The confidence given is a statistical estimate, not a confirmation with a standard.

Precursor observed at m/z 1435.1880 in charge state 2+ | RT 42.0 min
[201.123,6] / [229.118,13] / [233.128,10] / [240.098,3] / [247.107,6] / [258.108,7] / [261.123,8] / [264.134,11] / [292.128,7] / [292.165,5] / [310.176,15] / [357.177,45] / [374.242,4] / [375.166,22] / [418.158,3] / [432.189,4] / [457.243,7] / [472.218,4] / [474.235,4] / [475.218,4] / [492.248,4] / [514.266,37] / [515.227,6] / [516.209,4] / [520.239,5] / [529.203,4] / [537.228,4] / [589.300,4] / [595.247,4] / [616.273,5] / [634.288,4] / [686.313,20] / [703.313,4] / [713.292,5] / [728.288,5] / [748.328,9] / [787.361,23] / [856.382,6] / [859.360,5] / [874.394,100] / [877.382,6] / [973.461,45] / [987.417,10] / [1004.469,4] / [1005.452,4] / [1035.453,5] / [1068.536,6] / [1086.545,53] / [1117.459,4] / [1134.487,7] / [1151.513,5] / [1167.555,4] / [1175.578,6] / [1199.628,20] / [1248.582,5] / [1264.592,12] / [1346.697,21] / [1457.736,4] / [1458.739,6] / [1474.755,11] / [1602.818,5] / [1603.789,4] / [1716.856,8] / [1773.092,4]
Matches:
1. VEQYPYNGTTNQQFILVSTGDGFYK [near certain, 99%]
Elemental formula: C131H189N31O42
Bonds covered: 16 of 24
Observed mass: 2868.361 Da
Peak annotations: y8 at 874.394, y10 at 1086.545, b3 at 357.177, y9 at 973.461, y4 at 514.266, y7 at 787.361, int PYN at 375.166, y12 at 1346.697, y6 at 686.313, y11 at 1199.628, y2 at 310.176, b2 at 229.118, y13 at 1474.755, int QY-CO at 264.134, int YP-CO at 233.128, int YP at 261.123, y15 at 1716.856, int EQ at 258.108, y3 at 457.243, int QY at 292.128, y8-H2O at 856.382, y13-NH3 iso1 at 1458.739, a2 at 201.123, y21(2+) at 1175.578, y10-H2O at 1068.536, y14 at 1602.818, b4 at 520.239, y22-NH3(2+) at 1248.582, y2-H2O at 292.165, y13-NH3 at 1457.736, a4 at 492.248, int PYNG at 432.189, int TNQQ at 472.218, int FIL at 374.242, int EQ-H2O at 240.098

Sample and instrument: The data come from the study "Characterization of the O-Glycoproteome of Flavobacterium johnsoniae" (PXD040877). The specimen is from Flavobacterium johnsoniae UW101. Experimental condition: strain: UW101; extract: SDS-PAGE gel bands, trypsin digest. The proteins were cleaved with trypsin. Measurements were performed with Orbitrap Fusion Lumos as the instrument.